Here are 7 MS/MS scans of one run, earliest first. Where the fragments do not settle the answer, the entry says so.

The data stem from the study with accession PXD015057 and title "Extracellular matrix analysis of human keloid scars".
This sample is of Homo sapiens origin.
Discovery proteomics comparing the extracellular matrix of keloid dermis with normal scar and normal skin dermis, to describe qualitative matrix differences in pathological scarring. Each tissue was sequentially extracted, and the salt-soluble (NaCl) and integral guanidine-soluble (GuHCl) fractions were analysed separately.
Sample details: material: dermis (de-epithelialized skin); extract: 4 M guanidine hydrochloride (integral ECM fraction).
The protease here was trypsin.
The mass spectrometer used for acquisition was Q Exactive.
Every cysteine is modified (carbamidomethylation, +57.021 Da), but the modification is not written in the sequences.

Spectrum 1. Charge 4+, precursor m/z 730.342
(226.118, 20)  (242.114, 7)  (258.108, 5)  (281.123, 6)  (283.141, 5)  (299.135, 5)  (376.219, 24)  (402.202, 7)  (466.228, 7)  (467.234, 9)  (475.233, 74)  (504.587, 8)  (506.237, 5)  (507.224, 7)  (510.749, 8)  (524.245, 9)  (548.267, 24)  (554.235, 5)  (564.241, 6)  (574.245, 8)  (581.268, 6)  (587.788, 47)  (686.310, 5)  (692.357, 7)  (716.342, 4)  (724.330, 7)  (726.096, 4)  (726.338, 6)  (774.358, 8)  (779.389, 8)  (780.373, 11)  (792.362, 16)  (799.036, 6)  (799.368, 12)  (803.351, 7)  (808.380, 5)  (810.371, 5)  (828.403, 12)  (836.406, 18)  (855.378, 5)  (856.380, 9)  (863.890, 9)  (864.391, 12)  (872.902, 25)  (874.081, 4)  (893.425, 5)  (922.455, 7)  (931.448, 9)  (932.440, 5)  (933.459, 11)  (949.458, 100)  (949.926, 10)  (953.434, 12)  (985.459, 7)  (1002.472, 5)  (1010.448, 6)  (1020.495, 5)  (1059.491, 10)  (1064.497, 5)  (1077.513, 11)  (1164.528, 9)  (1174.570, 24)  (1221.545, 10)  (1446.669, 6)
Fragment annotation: -
Candidates: not identified

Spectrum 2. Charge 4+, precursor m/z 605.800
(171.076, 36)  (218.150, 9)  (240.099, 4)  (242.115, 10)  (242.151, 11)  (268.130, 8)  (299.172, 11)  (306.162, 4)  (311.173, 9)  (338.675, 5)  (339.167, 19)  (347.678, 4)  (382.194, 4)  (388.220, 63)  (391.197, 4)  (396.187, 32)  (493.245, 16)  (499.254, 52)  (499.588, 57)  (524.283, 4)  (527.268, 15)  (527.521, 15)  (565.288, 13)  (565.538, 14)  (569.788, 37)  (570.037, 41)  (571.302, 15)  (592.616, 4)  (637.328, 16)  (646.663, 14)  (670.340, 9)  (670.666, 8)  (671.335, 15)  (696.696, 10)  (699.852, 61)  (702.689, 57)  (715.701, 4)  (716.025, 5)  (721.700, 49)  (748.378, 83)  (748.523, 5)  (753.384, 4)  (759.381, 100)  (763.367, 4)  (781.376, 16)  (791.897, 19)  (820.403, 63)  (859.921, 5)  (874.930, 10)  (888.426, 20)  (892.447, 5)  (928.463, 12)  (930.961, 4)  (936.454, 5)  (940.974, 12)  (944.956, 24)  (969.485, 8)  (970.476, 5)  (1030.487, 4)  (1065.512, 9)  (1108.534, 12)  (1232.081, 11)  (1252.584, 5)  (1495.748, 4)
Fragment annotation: 218.150 y2 +AK, 388.220 y4 +P[+15.9949]G, 928.463 y10, 571.302 y12^2 +GR, 671.335 y14^2 +EA, 699.852 y15^2 +G, 1495.748 y16 +P, 748.378 y16^2, 499.254 y16^3, 791.897 y17^2 +S, 820.403 y18^2 +G, 940.974 y20^2 +P[+15.9949]K, 969.485 y21^2 +G, 646.663 y21^3, 670.340 y22^3 +A, 702.689 y23^3 +P, 721.700 y24^3 +G, 759.381 y25^3 +P[+15.9949], 569.788 y25^4, 781.376 b9, 391.197 b9^2, 240.099 b3-H2O, 763.367 b9-H2O, 382.194 b9-H2O^2, 753.384 a9, 171.076 int. P[+15.9949]G, 242.115 int. AGP[+15.9949], 242.151 int. P[+15.9949]K, 268.130 int. P[+15.9949]GP, 299.172 int. GP[+15.9949]K, 339.167 int. P[+15.9949]GPA, 396.187 int. P[+15.9949]GPAG, 524.283 int. PAGP[+15.9949]KG, 499.588 y16^3 M+1, 570.037 y25^4 M+1
Candidates:
1. GSP[+15.9949]GPAGP[+15.9949]KGSPGEAGRP[+15.9949]GEAGLP[+15.9949]GAK (more likely than not)

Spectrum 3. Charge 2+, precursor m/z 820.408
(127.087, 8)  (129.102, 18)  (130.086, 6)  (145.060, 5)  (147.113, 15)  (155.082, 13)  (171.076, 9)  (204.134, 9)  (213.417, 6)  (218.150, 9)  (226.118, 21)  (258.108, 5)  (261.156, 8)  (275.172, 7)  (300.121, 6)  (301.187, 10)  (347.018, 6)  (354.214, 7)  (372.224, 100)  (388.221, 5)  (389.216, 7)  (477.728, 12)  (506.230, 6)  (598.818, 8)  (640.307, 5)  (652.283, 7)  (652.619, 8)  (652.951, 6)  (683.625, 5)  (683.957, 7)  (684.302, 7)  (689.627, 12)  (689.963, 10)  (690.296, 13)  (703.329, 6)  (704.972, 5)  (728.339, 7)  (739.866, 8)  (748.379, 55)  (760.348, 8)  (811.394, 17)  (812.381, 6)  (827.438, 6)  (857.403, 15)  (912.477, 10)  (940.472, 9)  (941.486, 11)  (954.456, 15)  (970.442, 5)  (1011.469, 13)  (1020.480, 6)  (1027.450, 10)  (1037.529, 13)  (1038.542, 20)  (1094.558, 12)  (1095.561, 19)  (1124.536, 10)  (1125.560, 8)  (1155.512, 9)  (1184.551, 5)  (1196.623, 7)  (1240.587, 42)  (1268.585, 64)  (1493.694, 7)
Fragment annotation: 147.113 y1 +K, 218.150 y2 +A, 275.172 y3 +G, 372.224 y4 +P, 912.477 y10, 1196.623 y13 +AGR, 598.818 y13^2, 748.379 y16^2 +P[+15.9949]GE, 145.060 b2 +GS, 258.108 b3 +P[+15.9949], 728.339 b8, 1027.450 b11 +P[+15.9949]GE, 1155.512 b13 +AG, 1268.585 b14 +L, 1493.694 b17 +PGA, 129.102 y1-H2O, 130.086 y1-NH3, 354.214 y4-H2O, 739.866 y16-NH3^2, 703.329 b16-NH3^2, 1240.587 a14, 811.394 prec-H2O^2, 127.087 int. PG-CO, 155.082 int. PG, 171.076 int. P[+15.9949]G, 226.118 int. PGA, 300.121 int. P[+15.9949]GE
Candidates:
1. GSP[+15.9949]GEAGRP[+15.9949]GEAGLPGAK (more likely than not)

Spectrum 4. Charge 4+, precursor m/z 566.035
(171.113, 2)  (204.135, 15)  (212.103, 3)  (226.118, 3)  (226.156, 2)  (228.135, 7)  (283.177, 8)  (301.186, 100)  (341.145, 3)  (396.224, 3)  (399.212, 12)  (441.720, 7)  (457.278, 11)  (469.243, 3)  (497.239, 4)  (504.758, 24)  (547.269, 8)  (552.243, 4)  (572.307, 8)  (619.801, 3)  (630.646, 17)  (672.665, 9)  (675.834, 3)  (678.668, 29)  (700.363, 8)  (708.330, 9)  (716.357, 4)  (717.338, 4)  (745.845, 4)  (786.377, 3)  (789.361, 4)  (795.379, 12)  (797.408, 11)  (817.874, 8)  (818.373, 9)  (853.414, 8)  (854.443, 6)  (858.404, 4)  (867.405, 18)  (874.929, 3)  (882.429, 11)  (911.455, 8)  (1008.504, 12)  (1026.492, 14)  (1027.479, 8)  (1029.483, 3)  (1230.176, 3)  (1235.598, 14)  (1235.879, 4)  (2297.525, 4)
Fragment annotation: 204.135 y2 +GK, 301.186 y3 +P, 457.278 y5 +GV, 572.307 y6 +D, 700.363 y8 +GA, 797.408 y9 +P, 399.212 y9^2, 854.443 y10 +G, 911.455 y11 +G, 1008.504 y12 +P, 504.758 y12^2, 630.646 y21^3, 678.668 y23^3 +GS, 716.357 y24^3 +L, 228.135 b3 +GGL, 675.834 b15^2, 1029.483 b24^2, 283.177 y3-H2O, 1235.598 b14-H2O, 171.113 int. GL, 212.103 int. PGG, 226.118 int. PGA, 226.156 int. PK, 341.145 int. GEPG, 396.224 int. P[+15.9949]GPK
Candidates:
1. GGLGSP[+15.9949]GPKGDKGEPGGPGADGVPGK (about even)
2. GGLGSPGP[+15.9949]KGDKGEPGGPGADGVPGK (less likely)
The fragments leave the site open.

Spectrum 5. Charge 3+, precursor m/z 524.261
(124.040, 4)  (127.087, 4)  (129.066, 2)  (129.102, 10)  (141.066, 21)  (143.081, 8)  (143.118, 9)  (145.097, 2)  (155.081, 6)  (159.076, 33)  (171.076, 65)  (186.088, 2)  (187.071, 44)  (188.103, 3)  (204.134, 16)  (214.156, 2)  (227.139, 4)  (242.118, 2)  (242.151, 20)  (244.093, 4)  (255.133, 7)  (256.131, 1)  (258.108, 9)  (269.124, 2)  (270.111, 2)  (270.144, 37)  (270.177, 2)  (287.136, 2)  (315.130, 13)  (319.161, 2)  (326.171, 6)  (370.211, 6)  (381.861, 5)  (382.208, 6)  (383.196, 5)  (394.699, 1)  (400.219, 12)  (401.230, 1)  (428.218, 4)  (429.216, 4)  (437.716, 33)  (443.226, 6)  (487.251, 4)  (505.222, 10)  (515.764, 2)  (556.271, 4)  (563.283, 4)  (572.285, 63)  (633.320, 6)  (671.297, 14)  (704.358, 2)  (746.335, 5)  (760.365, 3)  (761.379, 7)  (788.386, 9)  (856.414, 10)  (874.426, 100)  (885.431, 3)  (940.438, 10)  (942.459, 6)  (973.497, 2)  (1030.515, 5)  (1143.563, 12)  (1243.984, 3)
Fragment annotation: 204.134 y2 +GK, 319.161 y3 +D, 505.222 y5 +GE, 633.320 y6 +K, 704.358 y7 +A, 761.379 y8 +G, 874.426 y9 +P[+15.9949], 437.716 y9^2, 973.497 y10 +V, 487.251 y10^2, 1030.515 y11 +G, 515.764 y11^2, 1143.563 y12 +P[+15.9949], 572.285 y12^2, 187.071 b2 +GE, 258.108 b3 +A, 315.130 b4 +G, 428.218 b5 +I, 129.102 y1-H2O, 856.414 y9-H2O, 563.283 y12-H2O^2, 159.076 a2, 287.136 a4, 400.219 a5, 129.066 int. AG, 143.081 int. P[+15.9949]G-CO, 171.076 int. P[+15.9949]G, 227.139 int. IP[+15.9949], 242.151 int. AGI, 270.144 int. P[+15.9949]GV, 370.211 int. P[+15.9949]GAK, 556.271 int. P[+15.9949]GAKGE
Candidates:
1. GEAGIP[+15.9949]GVP[+15.9949]GAKGEDGK (highly likely)
Chemical formula: C65H107N19O26; Species: Homo sapiens

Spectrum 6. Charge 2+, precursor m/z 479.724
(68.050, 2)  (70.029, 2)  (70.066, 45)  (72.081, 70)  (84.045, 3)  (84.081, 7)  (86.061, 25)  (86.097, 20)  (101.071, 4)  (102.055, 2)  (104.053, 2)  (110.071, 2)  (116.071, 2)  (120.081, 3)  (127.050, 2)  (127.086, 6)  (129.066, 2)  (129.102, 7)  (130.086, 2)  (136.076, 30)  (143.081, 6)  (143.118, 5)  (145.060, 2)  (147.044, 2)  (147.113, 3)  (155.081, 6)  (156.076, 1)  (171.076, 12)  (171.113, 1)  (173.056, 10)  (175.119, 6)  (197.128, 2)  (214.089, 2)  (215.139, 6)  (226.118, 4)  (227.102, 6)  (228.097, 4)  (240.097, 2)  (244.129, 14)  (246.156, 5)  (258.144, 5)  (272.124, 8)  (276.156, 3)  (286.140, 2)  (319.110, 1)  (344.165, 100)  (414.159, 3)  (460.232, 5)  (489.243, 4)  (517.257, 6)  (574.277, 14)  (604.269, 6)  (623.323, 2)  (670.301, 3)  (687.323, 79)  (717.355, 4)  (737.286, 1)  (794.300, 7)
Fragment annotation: 175.119 y1 +R, 460.232 y4 +PGM, 517.257 y5 +G, 574.277 y6 +G, 687.323 y7 +P[+15.9949], 344.165 y7^2, 173.056 b2 +DG, 272.124 b3 +V, 670.301 y7-NH3, 145.060 a2, 244.129 a3, 127.086 int. GP-CO, 143.081 int. P[+15.9949]G-CO, 155.081 int. GP, 171.076 int. P[+15.9949]G, 228.097 int. P[+15.9949]GG, 70.066 immonium P, 72.081 immonium V, 104.053 immonium M
Candidates:
1. DGVP[+15.9949]GGPGMR (highly likely)
Chemical formula: C38H63N13O14S; Species: Homo sapiens

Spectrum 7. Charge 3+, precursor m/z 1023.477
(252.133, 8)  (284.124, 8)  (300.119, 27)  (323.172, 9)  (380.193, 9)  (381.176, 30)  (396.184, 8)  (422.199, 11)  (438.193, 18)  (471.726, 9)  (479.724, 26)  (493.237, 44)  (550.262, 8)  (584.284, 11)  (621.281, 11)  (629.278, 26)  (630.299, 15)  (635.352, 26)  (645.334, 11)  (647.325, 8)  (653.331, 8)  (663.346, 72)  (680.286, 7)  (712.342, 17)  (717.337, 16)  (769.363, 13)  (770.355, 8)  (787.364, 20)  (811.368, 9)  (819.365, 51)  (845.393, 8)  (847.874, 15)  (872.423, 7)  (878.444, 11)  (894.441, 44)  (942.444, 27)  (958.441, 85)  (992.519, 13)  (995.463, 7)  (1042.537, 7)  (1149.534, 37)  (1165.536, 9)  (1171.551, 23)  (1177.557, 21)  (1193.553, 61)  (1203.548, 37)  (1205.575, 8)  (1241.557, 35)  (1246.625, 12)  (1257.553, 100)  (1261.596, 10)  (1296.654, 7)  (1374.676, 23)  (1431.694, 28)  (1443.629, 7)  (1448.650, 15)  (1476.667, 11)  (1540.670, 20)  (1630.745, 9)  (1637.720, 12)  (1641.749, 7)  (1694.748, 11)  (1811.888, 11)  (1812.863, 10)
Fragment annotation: 630.299 y6, 717.337 y7 +S, 845.393 y9 +GA, 958.441 y10 +P[+15.9949], 479.724 y10^2, 1257.553 y13 +P[+15.9949]GE, 629.278 y13^2, 1443.629 y15 +GE, 1540.670 y16 +P, 1637.720 y17 +P, 819.365 y17^2, 1694.748 y18 +G, 847.874 y18^2, 1203.548 y25^2, 663.346 b8, 1042.537 b12, 1246.625 b14 +GF, 1374.676 b15 +Q, 1431.694 b16 +G, 1811.888 b20, 770.355 y8-H2O, 894.441 y10-CH4SO, 1193.553 y13-CH4SO, 1476.667 y16-CH4SO, 787.364 y17-CH4SO^2, 1630.745 y18-CH4SO, 1171.551 y25-CH4SO^2, 323.172 b4-H2O, 645.334 b8-H2O, 635.352 a8, 252.133 int. GPP, 284.124 int. PGE, 300.119 int. GEP[+15.9949], 380.193 int. PGPQ, 381.176 int. PPGE, 493.237 int. P[+15.9949]GPPGA, 584.284 int. PGPQGF
Candidates:
1. GLP[+15.9949]GPPGAPGPQGFQGPPGEP[+15.9949]GEP[+15.9949]GASGPM[+15.9949]GPR (less likely)
2. GLP[+15.9949]GPPGAPGPQGFQGPPGEP[+15.9949]GEP[+15.9949]GASGP[+15.9949]MGPR (less likely)
3. GLP[+15.9949]GPPGAPGPQGFQGPPGEP[+15.9949]GEP[+15.9949]GASGPMGP[+15.9949]R (less likely)
The fragments leave the site open.